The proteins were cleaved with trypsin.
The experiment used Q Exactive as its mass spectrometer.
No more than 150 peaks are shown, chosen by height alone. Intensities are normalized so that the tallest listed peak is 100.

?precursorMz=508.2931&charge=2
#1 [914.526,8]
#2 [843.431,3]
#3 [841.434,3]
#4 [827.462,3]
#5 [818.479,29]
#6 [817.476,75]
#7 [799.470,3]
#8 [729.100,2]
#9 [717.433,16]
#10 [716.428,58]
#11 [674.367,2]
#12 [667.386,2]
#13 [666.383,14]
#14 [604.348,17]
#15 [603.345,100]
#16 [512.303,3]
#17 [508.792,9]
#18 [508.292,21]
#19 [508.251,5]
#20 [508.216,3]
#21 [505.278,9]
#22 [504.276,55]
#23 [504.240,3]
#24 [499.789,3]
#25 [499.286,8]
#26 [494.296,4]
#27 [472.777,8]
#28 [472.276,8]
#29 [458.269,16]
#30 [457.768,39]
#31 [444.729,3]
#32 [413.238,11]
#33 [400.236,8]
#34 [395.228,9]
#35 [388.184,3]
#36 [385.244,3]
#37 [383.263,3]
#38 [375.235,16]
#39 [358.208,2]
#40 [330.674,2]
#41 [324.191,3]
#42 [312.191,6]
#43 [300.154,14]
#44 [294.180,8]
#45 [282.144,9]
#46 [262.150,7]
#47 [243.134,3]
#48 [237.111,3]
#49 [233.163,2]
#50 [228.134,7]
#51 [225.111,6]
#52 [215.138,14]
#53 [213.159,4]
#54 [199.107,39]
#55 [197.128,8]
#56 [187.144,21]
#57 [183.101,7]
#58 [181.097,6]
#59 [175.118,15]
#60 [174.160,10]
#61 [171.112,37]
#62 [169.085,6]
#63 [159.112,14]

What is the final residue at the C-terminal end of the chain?
Arginine, symbol R.

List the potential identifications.
  TPTLVEISR, 99%

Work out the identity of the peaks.
y1 175.12; y2 262.15; y3 375.24; y4 504.28; y5 603.35; y6 716.43; y7 817.48; y8 914.53; y8^2+ 457.77; b2 199.11; b3 300.15; b4 413.24; b5 512.30; y3-NH3 358.21; y7-H2O 799.47; y7-H2O^2+ 400.24; b2-H2O 181.10; b3-H2O 282.14; b4-H2O 395.23; b5-H2O 494.30; a2 171.11; a4 385.24; p-H2O^2+ 499.29; p^2+ 508.29; internal-TL-CO 187.14; internal-TL-H2O 197.13; internal-LV 213.16; internal-TL 215.14; internal-EI 243.13; internal-PTL-H2O 294.18; internal-PTL 312.19; y8^2+ 13C 458.27; p-H2O^2+ 13C 499.79; y4 13C 505.28; p^2+ 13C 508.79; y5 13C 604.35; y6 13C 717.43; y7 13C 818.48